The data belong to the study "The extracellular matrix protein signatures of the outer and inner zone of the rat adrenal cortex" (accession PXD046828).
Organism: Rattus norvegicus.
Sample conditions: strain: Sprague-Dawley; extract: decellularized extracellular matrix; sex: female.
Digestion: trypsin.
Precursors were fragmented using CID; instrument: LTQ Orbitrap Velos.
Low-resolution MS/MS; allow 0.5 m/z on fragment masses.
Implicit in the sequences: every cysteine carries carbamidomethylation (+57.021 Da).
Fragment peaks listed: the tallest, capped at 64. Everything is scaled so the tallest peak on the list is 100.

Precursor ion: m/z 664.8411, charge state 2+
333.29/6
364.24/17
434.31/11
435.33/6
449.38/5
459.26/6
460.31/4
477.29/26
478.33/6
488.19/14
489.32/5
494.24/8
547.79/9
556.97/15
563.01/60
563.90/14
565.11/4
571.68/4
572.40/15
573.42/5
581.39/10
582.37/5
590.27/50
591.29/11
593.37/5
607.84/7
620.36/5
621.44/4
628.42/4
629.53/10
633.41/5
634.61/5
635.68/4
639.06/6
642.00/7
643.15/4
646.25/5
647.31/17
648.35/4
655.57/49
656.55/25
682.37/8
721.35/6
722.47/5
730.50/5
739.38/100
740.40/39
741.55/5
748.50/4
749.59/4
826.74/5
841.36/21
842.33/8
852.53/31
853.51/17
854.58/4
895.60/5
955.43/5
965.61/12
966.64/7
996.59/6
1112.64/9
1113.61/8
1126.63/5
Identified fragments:
mz,ion
333.29,y3
434.31,y4
581.39,y5
682.37,y6
739.38,y7
852.53,y8
965.61,y9
1112.64,y10
556.97,y10^2+
364.24,b3
477.29,b4
590.27,b5
647.31,b6
748.50,b7
895.60,b8
996.59,b9
721.35,y7-H2O
459.26,b4-H2O
572.40,b5-H2O
730.50,b7-H2O
449.38,a4
655.57,prec-H2O^2+
478.33,b4 M+1
573.42,b5-H2O M+1
582.37,y5 M+1
591.29,b5 M+1
648.35,b6 M+1
740.40,y7 M+1
853.51,y8 M+1
966.64,y9 M+1
First choice: SEFLLGTFTGEK - 99%
Modifications: none
Calculated monoisotopic mass: 1327.6660 Da
Mass error: +1.3 ppm
Explained intensity: 63%
Bond coverage: 8 of 11
Order not fixed by the main ion series: S1-E2, G10-K12